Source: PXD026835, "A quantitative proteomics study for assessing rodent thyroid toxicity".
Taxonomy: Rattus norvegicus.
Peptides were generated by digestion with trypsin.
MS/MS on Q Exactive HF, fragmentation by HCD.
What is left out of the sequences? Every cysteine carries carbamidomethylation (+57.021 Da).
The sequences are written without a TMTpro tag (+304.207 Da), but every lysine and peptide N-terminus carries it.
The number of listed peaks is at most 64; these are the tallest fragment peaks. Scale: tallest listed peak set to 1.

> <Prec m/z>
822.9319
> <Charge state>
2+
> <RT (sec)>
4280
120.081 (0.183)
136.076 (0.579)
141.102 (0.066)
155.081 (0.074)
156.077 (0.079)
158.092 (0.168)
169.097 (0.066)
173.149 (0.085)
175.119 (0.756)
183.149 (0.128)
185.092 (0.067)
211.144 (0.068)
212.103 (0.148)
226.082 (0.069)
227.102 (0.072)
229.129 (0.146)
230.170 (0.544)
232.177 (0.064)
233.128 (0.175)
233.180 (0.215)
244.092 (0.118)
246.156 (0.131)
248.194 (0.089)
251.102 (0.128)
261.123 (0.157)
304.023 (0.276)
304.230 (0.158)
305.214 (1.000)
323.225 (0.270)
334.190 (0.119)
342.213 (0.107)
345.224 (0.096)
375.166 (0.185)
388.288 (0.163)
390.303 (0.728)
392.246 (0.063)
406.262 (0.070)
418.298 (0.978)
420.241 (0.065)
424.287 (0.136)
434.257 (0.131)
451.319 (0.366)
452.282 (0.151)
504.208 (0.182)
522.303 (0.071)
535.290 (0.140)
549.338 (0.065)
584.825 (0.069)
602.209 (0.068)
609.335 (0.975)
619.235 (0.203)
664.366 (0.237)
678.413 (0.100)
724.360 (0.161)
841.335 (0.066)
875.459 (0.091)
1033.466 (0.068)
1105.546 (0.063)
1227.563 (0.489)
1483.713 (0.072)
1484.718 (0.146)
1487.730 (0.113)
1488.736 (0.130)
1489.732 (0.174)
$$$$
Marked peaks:
136.076: Imm-Y
158.092: y1-NH3
175.119: y1
226.082: internal-NE-H2O
229.129: y2-NH3
233.128: internal-PY-CO
244.092: internal-NE
246.156: y2
251.102: internal-SY
261.123: internal-PY
305.214: tag ion
342.213: y3-NH3
375.166: internal-PYN
390.303: a1
418.298: b1
504.208: internal-PYNE
522.303: y4
609.335: y5
619.235: internal-PYNED
678.413: b3
724.360: y6
1105.546: b7-H2O
1227.563: y10
Match: LPYNEDSYLAR
Confidence in the match: 99%
Competing matches: none
Theoretical neutral mass: 1643.8480 Da; Precursor error: +0.8 ppm; Intensity explained: 58%; Backbone bonds with an ion: 7 of 10; From protein: Fatty acid desaturase 6 (Fads6, D3ZEE9); Order not fixed by the main ion series: P2-Y3, N4-E5, Y8-L9